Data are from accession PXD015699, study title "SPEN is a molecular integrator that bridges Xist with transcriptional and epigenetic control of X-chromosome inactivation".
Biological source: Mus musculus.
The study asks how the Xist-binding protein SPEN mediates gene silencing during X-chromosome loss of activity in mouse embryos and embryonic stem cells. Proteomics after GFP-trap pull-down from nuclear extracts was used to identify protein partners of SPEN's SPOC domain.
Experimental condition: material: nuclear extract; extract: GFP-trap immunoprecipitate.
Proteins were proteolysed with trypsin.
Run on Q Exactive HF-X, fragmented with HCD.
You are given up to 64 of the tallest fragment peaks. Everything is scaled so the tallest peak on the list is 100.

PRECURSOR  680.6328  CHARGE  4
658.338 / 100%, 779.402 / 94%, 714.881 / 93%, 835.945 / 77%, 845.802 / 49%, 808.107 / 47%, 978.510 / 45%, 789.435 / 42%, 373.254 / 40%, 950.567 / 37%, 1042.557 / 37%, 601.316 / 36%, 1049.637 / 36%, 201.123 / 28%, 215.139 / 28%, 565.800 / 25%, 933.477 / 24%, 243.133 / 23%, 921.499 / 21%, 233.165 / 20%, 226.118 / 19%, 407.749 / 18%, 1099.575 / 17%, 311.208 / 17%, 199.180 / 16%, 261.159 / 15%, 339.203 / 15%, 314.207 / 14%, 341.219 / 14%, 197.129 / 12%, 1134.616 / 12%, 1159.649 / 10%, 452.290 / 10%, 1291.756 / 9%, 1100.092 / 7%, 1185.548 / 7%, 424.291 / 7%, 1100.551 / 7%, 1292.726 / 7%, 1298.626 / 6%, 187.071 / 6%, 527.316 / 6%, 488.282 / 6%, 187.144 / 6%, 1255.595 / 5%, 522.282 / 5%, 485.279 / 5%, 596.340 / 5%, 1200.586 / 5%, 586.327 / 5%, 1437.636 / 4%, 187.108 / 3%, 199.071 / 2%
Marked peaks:
187.071: DA internal
215.139: LE-CO internal
226.118: GPA internal
243.133: LE internal
339.203: LGPA internal
373.254: y3
407.749: y7 2+
424.291: a5
452.290: b5
488.282: y4
522.282: y9 2+
565.800: y10 2+
596.340: PALKDA internal
601.316: y11 2+
658.338: y12 2+
714.881: y13 2+
779.402: y14 2+
808.107: y23 3+
835.945: y15 2+
845.802: y24 3+
950.567: b10
978.510: y18 2+
1042.557: y19 2+
1049.637: b11
1134.616: y21 2+
1291.756: b13
Interpretation: ALLGPALKDAVLELNASNDRGIDVVR
Posterior probability: 99%
Elemental formula: C118H203N35O38
Explained intensity: 73%
Protein: Replication factor C subunit 2 (Rfc2, Q9WUK4)
Organism: Mus musculus
Residues whose order the peaks leave open: A1-L2, G4-P5, A6-L7, D9-A10, N18-D19, R20-I22, V24-R26